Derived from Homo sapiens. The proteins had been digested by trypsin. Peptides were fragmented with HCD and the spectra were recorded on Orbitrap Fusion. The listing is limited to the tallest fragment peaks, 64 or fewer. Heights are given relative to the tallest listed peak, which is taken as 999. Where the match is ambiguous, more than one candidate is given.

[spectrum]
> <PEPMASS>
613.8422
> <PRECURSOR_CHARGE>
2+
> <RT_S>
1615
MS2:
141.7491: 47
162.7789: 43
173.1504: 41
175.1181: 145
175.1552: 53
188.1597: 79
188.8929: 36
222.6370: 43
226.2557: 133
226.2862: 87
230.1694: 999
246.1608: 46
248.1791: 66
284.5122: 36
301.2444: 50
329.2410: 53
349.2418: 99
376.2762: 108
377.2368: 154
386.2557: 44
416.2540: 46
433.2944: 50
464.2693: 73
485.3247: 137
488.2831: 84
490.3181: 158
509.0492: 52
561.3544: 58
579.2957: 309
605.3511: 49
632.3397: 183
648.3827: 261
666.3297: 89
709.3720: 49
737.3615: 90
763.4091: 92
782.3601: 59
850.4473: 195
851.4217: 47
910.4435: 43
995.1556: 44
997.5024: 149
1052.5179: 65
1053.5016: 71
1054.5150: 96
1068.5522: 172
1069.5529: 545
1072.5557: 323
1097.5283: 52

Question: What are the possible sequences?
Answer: (+229.16)-FSDSAGGK(+229.16) [99%]

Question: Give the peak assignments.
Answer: y1 376.28, y2 433.29, y3 490.32, y4 561.35, y5 648.38, y6 763.41, y7 850.45, b1 377.24, b2 464.27, b3 579.30, b4 666.33, b5 737.36, b7 851.42, a1 349.24, a5 709.37, whole tag 230.17

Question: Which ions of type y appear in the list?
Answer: y1, y2, y3, y4, y5, y6 and y7.

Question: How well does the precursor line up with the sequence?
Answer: Calculated m/z: 613.8427; error: -0.8 ppm.

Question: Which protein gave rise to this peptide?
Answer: Trinucleotide repeat-containing gene 18 protein (TNRC18, O15417), residues 1648 to 1655.